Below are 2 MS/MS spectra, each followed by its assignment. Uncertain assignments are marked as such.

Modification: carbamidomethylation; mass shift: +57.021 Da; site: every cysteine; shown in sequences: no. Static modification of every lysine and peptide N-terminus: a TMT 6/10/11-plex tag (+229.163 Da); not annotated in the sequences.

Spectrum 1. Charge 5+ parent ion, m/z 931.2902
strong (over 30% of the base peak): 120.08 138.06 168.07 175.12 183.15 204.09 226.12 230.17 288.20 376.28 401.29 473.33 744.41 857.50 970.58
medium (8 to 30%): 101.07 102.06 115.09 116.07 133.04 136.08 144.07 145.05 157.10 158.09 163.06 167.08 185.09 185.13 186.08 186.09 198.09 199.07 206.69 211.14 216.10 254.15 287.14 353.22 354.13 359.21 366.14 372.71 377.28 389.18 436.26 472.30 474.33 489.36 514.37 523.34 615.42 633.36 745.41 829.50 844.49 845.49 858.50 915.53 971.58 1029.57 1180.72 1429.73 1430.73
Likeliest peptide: none found

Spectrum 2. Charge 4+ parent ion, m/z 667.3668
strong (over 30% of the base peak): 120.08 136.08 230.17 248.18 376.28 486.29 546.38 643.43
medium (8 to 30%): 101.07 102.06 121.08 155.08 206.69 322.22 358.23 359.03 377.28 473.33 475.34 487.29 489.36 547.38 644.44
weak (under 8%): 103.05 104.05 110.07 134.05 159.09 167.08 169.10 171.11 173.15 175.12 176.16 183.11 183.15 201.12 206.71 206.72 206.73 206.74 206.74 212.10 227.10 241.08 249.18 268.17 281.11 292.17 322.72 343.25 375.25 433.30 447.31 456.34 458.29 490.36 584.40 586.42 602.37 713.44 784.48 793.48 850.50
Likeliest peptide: ERS[Phospho]ALTKHEIIHS[Phospho]GIK
Est. probability: 70%
Alternative assignments: ERSALT[Phospho]KHEIIHS[Phospho]GIK (prob. 15%); ERS[Phospho]ALT[Phospho]KHEIIHSGIK (prob. 10%)
The peaks do not settle the modification site.
Matched peaks under the best match: 376.28 -> y(1), 489.36 -> y(2), 546.38 -> y(3), 713.44 -> y(4), 358.23 -> y(1)-H2O, 433.30 -> y(6)-H3PO4 2+, 584.40 -> b(3)-H3PO4, 110.07 -> imm H, 490.36 -> y(2) 13C, 547.38 -> y(3) 13C

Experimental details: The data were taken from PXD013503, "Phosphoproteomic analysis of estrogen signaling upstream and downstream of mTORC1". Organism(s): Homo sapiens. Experimental condition: strain: MCF-7; material: cells; mixed conditions: estrogen; estrogen plus rapamycin. Run on Q Exactive. The fragment scans are low resolution (about ±0.5 m/z).